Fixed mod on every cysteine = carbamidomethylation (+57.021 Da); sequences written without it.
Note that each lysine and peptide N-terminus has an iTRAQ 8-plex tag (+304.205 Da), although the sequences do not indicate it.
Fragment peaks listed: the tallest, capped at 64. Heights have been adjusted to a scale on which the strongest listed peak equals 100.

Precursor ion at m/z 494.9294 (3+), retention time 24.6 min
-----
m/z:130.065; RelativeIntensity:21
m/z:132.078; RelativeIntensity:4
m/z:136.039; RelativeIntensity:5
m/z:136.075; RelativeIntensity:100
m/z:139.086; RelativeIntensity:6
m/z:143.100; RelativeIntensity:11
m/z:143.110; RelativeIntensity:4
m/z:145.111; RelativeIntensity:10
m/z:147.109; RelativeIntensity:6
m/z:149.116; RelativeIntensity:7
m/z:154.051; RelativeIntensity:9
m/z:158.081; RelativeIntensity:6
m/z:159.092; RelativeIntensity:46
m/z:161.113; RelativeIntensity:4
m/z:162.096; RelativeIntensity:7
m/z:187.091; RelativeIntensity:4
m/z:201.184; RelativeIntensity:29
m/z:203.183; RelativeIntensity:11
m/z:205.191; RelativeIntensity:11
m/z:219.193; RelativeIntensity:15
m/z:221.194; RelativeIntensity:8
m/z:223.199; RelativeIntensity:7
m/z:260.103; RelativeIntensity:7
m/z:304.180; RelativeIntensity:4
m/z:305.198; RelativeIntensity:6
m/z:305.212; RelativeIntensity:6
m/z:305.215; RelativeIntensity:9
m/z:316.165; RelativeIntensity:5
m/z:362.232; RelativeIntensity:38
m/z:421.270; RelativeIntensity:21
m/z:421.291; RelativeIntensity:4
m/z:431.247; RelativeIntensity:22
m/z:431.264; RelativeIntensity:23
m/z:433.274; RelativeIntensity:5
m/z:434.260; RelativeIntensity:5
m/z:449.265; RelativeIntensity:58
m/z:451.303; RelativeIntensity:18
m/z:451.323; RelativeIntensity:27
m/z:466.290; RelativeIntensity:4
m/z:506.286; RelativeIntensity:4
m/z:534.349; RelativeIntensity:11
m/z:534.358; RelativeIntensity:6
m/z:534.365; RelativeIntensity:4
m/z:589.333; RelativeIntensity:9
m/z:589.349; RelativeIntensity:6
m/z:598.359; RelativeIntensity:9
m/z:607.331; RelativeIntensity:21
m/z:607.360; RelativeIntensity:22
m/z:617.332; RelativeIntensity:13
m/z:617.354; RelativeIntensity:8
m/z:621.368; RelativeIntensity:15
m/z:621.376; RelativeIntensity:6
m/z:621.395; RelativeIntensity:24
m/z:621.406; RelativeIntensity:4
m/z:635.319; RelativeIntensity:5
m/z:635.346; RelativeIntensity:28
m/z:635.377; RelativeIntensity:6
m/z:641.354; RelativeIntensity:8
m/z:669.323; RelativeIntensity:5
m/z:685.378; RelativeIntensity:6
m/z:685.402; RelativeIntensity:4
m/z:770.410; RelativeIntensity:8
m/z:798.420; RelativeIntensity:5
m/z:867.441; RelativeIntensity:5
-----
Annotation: {"451.32": "y1 +K", "598.36": "y2 +M[Oxidation]", "685.38": "y3 +S", "362.23": "b1 +G", "449.27": "b2 +S", "635.35": "b3 +W", "798.42": "b4 +Y", "534.36": "y2-CH4SO", "431.26": "b2-H2O", "617.33": "b3-H2O", "867.44": "b5-H2O", "421.27": "a2", "607.36": "a3", "770.41": "a4", "136.08": "imm. Y", "159.09": "imm. W", "305.21": "cleaved tag"}
Top candidate: GSWYSM[Oxidation]K, 0.99
Modifications: oxidation on M6 | Formula: C53[13C]14H103N15[15N]2O18S | Monoisotopic mass: 1481.7798 Da | Matched intensity: 51% | Cleavages seen: 6 of 6 | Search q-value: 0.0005 | Source protein: Fibrinogen beta chain (FGB, A0ABI7Z0Z5) | Residues: 512-518 | Species: Felis catus | Order not shown by the fragments: none

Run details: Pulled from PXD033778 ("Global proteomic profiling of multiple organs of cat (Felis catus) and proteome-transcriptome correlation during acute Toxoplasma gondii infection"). Organism of origin: Felis catus. Experimental condition: time: 7 days post-infection. Enzyme used for proteolysis: trypsin. Source instrument: TripleTOF 5600.